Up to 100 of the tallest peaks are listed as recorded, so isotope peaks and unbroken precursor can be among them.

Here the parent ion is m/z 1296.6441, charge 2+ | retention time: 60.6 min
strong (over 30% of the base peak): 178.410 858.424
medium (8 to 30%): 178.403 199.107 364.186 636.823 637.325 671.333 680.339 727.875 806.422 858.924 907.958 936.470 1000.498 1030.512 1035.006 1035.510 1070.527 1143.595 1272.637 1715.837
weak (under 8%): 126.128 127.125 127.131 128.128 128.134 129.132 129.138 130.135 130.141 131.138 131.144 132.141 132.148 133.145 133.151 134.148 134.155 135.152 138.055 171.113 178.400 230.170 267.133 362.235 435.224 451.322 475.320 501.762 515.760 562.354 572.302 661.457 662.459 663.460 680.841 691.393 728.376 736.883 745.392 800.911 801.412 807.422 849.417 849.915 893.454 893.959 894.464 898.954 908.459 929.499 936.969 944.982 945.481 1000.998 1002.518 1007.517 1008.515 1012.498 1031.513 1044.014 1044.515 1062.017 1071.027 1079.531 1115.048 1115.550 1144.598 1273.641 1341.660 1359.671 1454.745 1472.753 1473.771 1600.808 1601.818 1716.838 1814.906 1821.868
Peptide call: [TMTpro]-GISEDSHLESLQDVGQSAAPTF
Est. probability: 99%
Modifications: a TMTpro tag on the N-terminus | Chemical formula: C105[13C]7H175N27[15N]2O41 | Calculated mass: 2591.2676 Da | Error: +2.3 ppm | Intensity explained: 68% | Bond coverage: 20 of 21 | Protein's organism: Homo sapiens | Cleavage: one end was not made by the enzyme
What each peak is:
858.42,b13++
858.92,b13++ M+1
364.19,y3
1030.51,b7
907.96,b14++
806.42,b5
936.47,b15++
1272.64,b9
727.88,b11-H2O++
1143.60,b8
1000.50,b16++
199.11,internal PT
1070.53,b18-H2O++
1715.84,b13
1035.01,b17-H2O++
1035.51,b17-H2O++ M+1
893.45,b6
1359.67,b10
1044.01,b17++
908.46,b14++ M+1
1001.00,b16++ M+1
131.14,tag reporter
800.91,b12++
267.13,y2
1071.03,b18-H2O++ M+1
1079.53,b18++
801.41,b12++ M+1
134.16,tag reporter
128.13,tag reporter
1115.05,b19++
1454.75,b11-H2O
1716.84,b13 M+1
129.14,tag reporter
133.15,tag reporter
1472.75,b11
126.13,tag reporter
130.14,tag reporter
171.11,internal PT-CO
1273.64,b9 M+1
132.14,tag reporter
134.15,tag reporter
131.14,tag reporter
849.42,b13-H2O++
133.15,tag reporter
127.13,tag reporter
130.14,tag reporter
1600.81,b12
936.97,b15++ M+1
849.92,b13-H2O++ M+1
127.13,tag reporter
1044.52,b17++ M+1
894.46,b6 M+1
1341.66,b10-H2O
807.42,b5 M+1
128.13,tag reporter
1814.91,b14
898.95,b14-H2O++
135.15,tag reporter
691.39,b4
132.15,tag reporter
435.22,y4
1144.60,b8 M+1
475.32,b2
129.13,tag reporter
1031.51,b7 M+1
1012.50,b7-H2O
1601.82,b12 M+1
1002.52,a7
562.35,b3
1115.55,b19++ M+1
736.88,b11++
728.38,b11-H2O++ M+1
362.24,b1

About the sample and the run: Sampled organism(s): Homo sapiens. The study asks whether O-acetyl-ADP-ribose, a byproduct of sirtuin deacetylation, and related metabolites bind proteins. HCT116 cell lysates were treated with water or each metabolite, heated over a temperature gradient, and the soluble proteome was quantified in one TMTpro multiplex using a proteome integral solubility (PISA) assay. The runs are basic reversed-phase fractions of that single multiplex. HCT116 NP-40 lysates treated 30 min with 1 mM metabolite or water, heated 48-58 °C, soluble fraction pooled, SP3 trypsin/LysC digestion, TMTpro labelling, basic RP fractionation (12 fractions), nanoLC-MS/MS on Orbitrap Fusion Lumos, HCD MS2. Experimental condition: strain: HCT116; material: cell lysate; extract: soluble fraction after 48-58 °C heat gradient; multiplexed treatments: water control, O-acetyl-ADP-ribose, ADP-ribose, nicotinamide, NAD, AMP (1 mM each). Proteins were subjected to digestion with trypsin. Fragment spectra were generated by HCD and measured on Orbitrap Fusion Lumos.